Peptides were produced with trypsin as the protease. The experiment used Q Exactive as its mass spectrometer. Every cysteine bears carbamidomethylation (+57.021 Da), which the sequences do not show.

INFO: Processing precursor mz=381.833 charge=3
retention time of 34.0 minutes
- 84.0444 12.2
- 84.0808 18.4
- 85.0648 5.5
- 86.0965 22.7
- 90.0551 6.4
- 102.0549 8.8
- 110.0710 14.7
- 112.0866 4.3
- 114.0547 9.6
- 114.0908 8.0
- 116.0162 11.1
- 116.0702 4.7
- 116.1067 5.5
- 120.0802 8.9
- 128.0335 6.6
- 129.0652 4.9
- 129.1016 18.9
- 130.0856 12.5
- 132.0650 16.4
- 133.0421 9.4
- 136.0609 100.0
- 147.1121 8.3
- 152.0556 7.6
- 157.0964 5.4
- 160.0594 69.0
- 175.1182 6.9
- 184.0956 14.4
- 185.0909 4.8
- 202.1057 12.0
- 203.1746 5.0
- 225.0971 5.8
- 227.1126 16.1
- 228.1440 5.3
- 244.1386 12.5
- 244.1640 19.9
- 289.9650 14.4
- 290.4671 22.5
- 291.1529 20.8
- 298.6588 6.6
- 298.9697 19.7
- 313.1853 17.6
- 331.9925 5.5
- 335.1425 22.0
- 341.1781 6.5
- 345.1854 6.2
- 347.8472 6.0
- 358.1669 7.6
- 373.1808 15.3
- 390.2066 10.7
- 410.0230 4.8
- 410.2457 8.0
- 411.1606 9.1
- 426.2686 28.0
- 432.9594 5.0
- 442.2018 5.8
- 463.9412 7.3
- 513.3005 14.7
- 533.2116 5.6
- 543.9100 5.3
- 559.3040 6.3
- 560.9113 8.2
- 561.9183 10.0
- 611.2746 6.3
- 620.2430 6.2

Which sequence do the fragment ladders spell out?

At charge 3+, a precursor m/z of 381.833 gives a neutral mass of 1142.477 Da.

y ions read from the C-terminal end; the starting point is water plus a proton (19.018):
y1 147.1121: +128.0943 = K
y2 244.1640: +97.0519 = P
y3 411.1606: +166.9966 = S(+79.97)
y5 611.2746: +200.1140 = a mass that would fit L/I + S, or T + V
From the end of the y ladder to the whole peptide (MH+): 532.21 = an open gap

In the b series, reading runs from the N-terminus and begins at a proton (1.007):
b2 244.1386: +243.1313 = a mass that would fit D + K, or R + S
b3 373.1808: +129.0422 = E
b4 533.2116: +160.0308 = C(+57.02)
b5 620.2430: +87.0314 = S

From b 620.2430, y 411.1606 and the neutral mass: 113.09 = L/I

The steps fix <gap 243.1313>ECSLS[Phospho]PK, where a mass stands for residues that they leave open. Any L could be I.

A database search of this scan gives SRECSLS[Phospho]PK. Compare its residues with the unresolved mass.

SR accounts for the 243.1313 gap (calc. 243.133).
Its calculated mass is 1142.479 Da, and the precursor gives 1142.477.

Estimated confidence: confident
Peak assignments: 147.1121 is y1, 244.1640 is y2, 411.1606 is y3, 611.2746 is y5, 244.1386 is b2, 373.1808 is b3, 533.2116 is b4, 620.2430 is b5, 129.1016 is y1-18, 130.0856 is y1-17, 313.1853 is y3-98, 157.0964 is y3-98^2+, 426.2686 is y4-98, 513.3005 is y5-98, 227.1126 is b2-17, 345.1854 is a3, 84.0444 is imm(E-18), 84.0808 is imm(K-17), 86.0965 is imm(L/I), 102.0549 is imm(E), 112.0866 is imm(R-17), 133.0421 is imm(C(cam))